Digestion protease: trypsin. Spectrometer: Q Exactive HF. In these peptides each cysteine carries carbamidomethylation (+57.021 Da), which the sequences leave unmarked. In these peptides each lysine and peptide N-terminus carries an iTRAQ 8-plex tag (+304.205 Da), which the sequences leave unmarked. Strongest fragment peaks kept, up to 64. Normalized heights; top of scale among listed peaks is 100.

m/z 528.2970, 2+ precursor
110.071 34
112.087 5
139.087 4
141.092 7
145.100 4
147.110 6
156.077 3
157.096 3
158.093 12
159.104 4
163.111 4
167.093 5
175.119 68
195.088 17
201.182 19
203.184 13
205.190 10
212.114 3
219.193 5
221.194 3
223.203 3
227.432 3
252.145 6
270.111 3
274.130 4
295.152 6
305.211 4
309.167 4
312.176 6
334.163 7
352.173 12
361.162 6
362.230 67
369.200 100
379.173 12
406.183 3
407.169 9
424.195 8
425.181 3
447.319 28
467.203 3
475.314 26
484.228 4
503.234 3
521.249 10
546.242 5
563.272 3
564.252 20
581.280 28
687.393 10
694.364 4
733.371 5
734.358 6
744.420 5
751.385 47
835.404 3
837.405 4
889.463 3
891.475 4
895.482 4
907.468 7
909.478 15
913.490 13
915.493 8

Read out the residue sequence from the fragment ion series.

The 2+ precursor ion, m/z 528.2970, has neutral mass 1054.579 Da.

We read the y series from the C-terminus, starting from water plus a proton (19.018):
y1 175.119: +156.101 = R
y2 312.176: +137.057 = H
y3 369.200: +57.024 = G
y4 484.228: +115.028 = D
y5 581.280: +97.052 = P
y6 694.364: +113.084 = L/I
Gap between the last y ion and the whole peptide (MH+): 361.22 = G with the terminal +304.21

The b ladder begins at 1.007 (a proton) and is read from the N-terminus:
b1 362.230: +361.223 = G with the terminal +304.21
b2 475.314: +113.084 = L/I
b4 687.393: +212.079 = a gap that could be D + P
b5 744.420: +57.027 = G
(MH+ - H2O) less the final b ion: 293.16 = a gap that could be H + R

With a calculated mass of 1054.583 Da, GIPDGHR is the matched peptide. The mass differences alone cannot distinguish L from I.

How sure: almost certain
Peaks accounted for: 110.07 [immonium H], 112.09 [immonium R-17], 158.09 [y1-17], 167.09 [internal-GH-28], 175.12 [y1], 195.09 [internal-GH], 270.11 [internal-PDG], 295.15 [y2-17], 305.21 [whole tag], 312.18 [y2], 352.17 [y3-17], 362.23 [b1], 369.20 [y3], 407.17 [internal-PDGH], 447.32 [a2], 467.20 [y4-17], 475.31 [b2], 484.23 [y4], 563.27 [y5-18], 564.25 [y5-17], 581.28 [y5], 687.39 [b4], 694.36 [y6], 744.42 [b5]